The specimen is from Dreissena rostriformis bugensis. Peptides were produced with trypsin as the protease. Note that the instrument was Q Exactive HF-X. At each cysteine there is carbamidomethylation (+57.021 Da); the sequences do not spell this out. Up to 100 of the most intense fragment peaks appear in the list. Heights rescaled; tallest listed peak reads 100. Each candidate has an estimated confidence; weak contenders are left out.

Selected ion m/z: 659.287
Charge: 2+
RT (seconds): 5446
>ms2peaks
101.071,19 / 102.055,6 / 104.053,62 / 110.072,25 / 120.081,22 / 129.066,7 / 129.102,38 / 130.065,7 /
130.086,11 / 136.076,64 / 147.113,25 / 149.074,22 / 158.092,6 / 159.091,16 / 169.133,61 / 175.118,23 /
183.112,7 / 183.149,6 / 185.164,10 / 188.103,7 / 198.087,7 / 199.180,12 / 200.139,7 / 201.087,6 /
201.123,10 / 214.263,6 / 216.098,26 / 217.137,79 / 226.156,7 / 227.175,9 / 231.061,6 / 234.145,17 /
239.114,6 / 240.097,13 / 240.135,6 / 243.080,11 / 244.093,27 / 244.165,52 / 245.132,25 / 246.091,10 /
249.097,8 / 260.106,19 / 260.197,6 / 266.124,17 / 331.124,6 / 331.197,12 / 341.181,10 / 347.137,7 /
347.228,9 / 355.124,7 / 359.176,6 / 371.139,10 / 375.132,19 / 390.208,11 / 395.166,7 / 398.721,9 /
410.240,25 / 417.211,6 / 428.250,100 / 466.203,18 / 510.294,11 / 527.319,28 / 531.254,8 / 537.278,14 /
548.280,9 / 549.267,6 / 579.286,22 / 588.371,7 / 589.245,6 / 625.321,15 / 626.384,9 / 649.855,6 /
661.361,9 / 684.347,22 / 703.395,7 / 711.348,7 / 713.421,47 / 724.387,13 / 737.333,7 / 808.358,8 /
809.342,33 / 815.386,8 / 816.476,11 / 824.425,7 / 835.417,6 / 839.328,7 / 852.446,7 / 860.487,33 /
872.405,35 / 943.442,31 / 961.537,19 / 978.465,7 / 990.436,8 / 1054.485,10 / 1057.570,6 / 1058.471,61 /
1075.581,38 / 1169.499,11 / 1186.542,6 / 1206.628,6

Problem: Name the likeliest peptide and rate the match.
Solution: MQDAGMFFTNR (99%)

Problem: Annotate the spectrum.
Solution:
| m/z | ion |
|---|---|
| 175.118 | y1 |
| 390.208 | y3 |
| 537.278 | y4 |
| 684.347 | y5 |
| 815.386 | y6 |
| 872.405 | y7 |
| 943.442 | y8 |
| 1058.471 | y9 |
| 1186.542 | y10 |
| 260.106 | b2 |
| 375.132 | b3 |
| 158.092 | y1-NH3 |
| 1169.499 | y10-NH3 |
| 243.080 | b2-NH3 |
| 347.137 | a3 |
| 244.093 | int. DAG |
| 101.071 | imm. Q |
| 104.053 | imm. M |
| 120.081 | imm. F |

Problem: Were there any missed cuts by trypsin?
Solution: No missed cleavages.

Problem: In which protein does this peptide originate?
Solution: CAP N-terminal domain-containing protein (DPMN_070863, A0A9D3Z251, Dreissena polymorpha), residues 323 to 333.